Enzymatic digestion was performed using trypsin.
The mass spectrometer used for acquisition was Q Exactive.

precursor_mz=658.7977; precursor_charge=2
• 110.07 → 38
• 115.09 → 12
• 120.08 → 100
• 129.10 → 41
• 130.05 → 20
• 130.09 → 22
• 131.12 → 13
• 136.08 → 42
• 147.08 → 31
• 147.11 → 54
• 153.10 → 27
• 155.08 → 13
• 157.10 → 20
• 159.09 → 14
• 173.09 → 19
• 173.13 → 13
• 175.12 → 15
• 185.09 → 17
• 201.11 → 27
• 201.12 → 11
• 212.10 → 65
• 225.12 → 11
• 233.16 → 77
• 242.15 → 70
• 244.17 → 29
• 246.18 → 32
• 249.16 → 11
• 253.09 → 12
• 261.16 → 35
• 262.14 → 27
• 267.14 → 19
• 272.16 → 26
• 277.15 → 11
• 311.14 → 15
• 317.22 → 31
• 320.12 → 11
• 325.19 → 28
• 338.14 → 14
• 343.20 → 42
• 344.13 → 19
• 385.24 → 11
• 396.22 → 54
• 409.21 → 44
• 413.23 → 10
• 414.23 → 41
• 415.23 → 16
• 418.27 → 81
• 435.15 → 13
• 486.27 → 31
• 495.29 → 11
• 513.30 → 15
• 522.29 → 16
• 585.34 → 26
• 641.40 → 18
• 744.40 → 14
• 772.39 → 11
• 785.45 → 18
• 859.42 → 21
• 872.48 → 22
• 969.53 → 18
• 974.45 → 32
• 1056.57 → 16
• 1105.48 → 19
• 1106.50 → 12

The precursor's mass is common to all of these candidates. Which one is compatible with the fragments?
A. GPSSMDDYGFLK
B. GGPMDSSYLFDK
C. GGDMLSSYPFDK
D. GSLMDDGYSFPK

B, that is, GGPMDSSYLFDK. b and y ions that find a matching peak: 2 for A, 9 for B, 3 for C and 2 for D.

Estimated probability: 99%
Annotation: 120.08 is imm(F); 212.10 is b3; 147.11 is y1; 409.21 is y3; 136.08 is imm(Y); 129.10 is y1-H2O; 974.45 is y8; 262.14 is y2; 130.09 is y1-NH3; 859.42 is y7; 344.13 is PMD internal; 1105.48 is y9; 522.29 is y4; 338.14 is SSY internal; 772.39 is y6; 320.12 is SSY-H2O internal